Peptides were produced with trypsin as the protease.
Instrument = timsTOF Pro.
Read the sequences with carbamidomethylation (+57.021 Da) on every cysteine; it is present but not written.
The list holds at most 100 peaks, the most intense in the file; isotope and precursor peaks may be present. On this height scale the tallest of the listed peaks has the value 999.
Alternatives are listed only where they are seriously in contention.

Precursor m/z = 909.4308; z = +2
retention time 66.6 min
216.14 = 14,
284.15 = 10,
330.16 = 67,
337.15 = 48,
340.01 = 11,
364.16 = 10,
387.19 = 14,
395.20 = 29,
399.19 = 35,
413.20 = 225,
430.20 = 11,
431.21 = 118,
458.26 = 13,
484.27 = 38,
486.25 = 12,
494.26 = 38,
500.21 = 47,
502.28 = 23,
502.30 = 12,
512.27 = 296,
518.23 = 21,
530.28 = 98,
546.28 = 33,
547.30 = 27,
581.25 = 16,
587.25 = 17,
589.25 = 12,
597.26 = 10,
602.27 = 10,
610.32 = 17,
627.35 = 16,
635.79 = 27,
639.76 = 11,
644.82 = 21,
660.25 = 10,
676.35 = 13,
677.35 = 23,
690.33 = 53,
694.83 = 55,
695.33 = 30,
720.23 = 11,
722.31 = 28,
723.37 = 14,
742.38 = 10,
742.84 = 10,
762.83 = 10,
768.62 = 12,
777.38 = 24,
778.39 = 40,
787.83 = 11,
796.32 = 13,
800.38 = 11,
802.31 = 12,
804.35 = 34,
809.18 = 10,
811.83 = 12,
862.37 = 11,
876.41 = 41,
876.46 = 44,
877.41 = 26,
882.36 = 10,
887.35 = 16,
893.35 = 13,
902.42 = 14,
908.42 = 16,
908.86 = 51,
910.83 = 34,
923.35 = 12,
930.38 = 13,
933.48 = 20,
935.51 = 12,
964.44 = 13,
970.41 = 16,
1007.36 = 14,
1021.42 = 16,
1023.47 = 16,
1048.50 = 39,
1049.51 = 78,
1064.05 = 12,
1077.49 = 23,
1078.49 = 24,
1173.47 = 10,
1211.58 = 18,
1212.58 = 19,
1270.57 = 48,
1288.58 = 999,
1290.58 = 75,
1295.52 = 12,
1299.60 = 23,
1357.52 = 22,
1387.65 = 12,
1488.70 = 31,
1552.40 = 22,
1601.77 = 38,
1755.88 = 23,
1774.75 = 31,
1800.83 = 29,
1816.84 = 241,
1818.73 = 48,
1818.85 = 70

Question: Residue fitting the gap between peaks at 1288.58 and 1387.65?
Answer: A residue mass of 99.07, that of valine (V), matches the observed gap of 99.07.

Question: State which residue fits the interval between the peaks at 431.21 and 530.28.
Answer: The gap comes to 99.07. The residue that fits is valine (V), residue mass 99.07.

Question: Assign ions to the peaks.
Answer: y12 at 1288.58, b5-H2O at 512.27, b4-H2O at 413.20, b4 at 431.21, b5 at 530.28, b3 at 330.16, y6 at 690.33, y12-H2O at 1270.57, y7 at 876.41, y15 at 1601.77, y4 at 546.28, y14 at 1488.70, y12-H2O^2 at 635.79, y7 M+1 at 877.41, y10 M+1 at 1078.49, a5 at 502.28, y10 at 1077.49, b7-H2O at 723.37, y13 at 1387.65

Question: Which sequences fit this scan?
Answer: SELTVPNGGSWGSWGQR (prob. 0.99)
Probable co-eluting peptide: EPQYSYDGVTELCVR (2+), giving y4 at 547.30, y7 at 876.46, y8 at 933.48, y9 at 1048.50, y10 at 1211.58